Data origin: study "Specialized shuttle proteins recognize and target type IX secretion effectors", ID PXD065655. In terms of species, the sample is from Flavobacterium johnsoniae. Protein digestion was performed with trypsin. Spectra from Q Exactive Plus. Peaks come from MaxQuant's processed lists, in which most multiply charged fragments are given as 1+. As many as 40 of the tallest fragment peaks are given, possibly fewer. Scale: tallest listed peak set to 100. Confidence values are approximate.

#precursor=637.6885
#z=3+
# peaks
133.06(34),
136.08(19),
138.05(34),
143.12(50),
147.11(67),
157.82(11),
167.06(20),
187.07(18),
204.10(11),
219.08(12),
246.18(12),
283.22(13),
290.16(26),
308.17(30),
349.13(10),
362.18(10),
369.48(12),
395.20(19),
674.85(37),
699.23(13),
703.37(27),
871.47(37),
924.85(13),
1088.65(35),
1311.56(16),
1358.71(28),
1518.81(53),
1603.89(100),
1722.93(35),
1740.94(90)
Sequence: GIHSLWESRLPELFVK
Confidence: firm, 99%
PTMs: none
Molecular formula: C90H139N23O23
Calculated mass: 1910.0414 Da
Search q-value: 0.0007
Peak identities: 143.12 a2, 147.11 y1, 246.18 y2, 290.16 b3-H2O, 308.17 b3, 395.20 b4, 703.37 b12²⁺, 1088.65 y9, 1518.81 b13, 1603.89 y13, 1722.93 y14-H2O, 1740.94 y14